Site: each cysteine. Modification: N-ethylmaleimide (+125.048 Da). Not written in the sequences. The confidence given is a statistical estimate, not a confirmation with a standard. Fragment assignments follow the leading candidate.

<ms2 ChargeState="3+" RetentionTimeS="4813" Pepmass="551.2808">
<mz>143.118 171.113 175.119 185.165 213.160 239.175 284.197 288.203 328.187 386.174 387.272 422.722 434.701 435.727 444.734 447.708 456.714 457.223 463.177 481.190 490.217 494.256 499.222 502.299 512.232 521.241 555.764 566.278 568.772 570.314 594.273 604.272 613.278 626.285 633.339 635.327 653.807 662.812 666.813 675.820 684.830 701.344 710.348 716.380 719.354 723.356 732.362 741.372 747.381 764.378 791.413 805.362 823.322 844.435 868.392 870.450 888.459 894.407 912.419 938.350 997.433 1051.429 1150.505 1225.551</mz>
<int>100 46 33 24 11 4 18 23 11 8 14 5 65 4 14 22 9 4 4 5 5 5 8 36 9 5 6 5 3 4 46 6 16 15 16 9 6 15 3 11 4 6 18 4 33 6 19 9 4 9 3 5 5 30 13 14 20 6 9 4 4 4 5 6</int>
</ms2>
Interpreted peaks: 175.12 (y(1) +R) | 288.20 (y(2) +I) | 387.27 (y(3) +V) | 502.30 (y(4) +D) | 633.34 (y(5) +M) | 791.41 (y(7) +GT) | 888.46 (y(8) +P) | 444.73 (y(8)++) | 521.24 (y(9)++ +E[Cation:Al]) | 684.83 (y(12)++ +VDL) | 741.37 (y(13)++ +L) | 171.11 (b(2) +AV) | 284.20 (b(3) +L) | 764.38 (b(7)) | 716.38 (y(6)-H2O) | 870.45 (y(8)-H2O) | 435.73 (y(8)-H2O++) | 512.23 (y(9)-H2O++) | 568.77 (y(10)-H2O++) | 626.29 (y(11)-H2O++) | 675.82 (y(12)-H2O++) | 732.36 (y(13)-H2O++) | 143.12 (a(2)) | 185.17 (int(VL-CO)) | 213.16 (int(VL)) | 328.19 (int(LVD)) | 481.19 (int(VDLE[Cation:Al]))
Best candidate: AVLVDLEPGTMDVIR with an aluminium ion in place of three protons (+23.958 Da) (unlocalised), 90%
Measured neutral mass: 1650.821 Da

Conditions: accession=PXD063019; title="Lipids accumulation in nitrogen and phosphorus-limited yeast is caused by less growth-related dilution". The study's record names Yarrowia lipolytica and Rhodotorula toruloides. Conditions of this sample: strain: IFO0880; material: cells; method: label-free data-dependent acquisition, Orbitrap Fusion Lumos. Protein cleavage by trypsin. Which fragmentation method? HCD.